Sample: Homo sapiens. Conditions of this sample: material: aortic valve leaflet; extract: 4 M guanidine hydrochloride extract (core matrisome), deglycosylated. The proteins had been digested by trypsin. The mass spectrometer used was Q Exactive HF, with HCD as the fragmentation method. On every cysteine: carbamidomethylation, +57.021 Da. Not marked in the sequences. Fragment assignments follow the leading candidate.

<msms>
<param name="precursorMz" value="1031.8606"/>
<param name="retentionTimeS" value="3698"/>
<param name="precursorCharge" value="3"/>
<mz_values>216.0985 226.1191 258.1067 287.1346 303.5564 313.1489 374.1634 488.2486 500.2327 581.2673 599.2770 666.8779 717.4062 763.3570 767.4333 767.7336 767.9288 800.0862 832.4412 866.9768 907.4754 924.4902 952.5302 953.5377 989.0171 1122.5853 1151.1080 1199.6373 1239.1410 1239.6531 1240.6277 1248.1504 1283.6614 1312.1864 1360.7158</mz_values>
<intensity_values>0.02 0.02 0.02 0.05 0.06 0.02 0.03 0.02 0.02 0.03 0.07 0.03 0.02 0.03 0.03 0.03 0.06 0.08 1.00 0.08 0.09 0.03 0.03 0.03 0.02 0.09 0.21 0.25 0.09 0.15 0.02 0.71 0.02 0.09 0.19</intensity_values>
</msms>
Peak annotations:
y13^2+: 666.8779
y14^2+ +T: 717.4062
y17^2+ +EVA: 866.9768
y18^2+ +D: 924.4902
y19^2+ +E: 989.0171
y22^2+ +PGL: 1122.5853
y23^2+ +G: 1151.1080
y24^2+ +P: 1199.6373
y25^2+ +P: 1248.1504
y26^2+ +A: 1283.6614
y27^2+ +G: 1312.1864
y28^2+ +P: 1360.7158
b3 +SAQ: 287.1346
b4 +S: 374.1634
b7 +PGA: 599.2770
y25-H2O^2+: 1239.1410
y25-NH3^2+: 1239.6531
b7-H2O: 581.2673
QS internal: 216.0985
PGA internal: 226.1191
QSP internal: 313.1489
Proposed sequence: SAQSPGAPPGPGLEDEVATPAAPRPGFPAVPR
Probability correct: 90%
Lower-ranked matches: n/a
Formula: C137H213N39O43 | Precursor mass error: -2.6 ppm | Protein match: Perilipin-1 (PLIN1, O60240) | Taxon: Homo sapiens | Precursor neutral mass: 3092.560 Da | Order not fixed by the main ion series: S1-Q3, P11-L13, E16-A18, P20-R32